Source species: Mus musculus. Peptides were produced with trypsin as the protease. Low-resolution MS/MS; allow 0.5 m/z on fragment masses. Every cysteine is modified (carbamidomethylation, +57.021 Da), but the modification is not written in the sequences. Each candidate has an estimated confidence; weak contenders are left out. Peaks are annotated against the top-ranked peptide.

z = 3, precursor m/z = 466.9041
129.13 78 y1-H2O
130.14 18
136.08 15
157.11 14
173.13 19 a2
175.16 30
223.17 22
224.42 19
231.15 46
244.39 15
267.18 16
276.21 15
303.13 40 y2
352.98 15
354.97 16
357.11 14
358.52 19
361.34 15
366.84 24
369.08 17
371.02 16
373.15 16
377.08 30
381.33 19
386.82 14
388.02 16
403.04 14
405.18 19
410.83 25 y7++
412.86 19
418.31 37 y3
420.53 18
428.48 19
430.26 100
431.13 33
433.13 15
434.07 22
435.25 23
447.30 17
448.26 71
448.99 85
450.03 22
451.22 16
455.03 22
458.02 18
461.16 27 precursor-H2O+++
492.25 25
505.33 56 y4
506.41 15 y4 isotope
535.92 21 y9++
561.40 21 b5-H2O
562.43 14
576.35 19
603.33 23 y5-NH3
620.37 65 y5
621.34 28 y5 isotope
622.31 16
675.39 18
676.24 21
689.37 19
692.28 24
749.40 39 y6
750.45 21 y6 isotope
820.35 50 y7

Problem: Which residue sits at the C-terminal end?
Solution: K (lysine).

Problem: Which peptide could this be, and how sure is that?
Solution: EAKHIAEDSDRK
Probability correct: 0.99

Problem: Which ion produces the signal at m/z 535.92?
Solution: Peak at m/z 535.92, assigned y9++: the last 9 residues (HIAEDSDRK), charge 2+.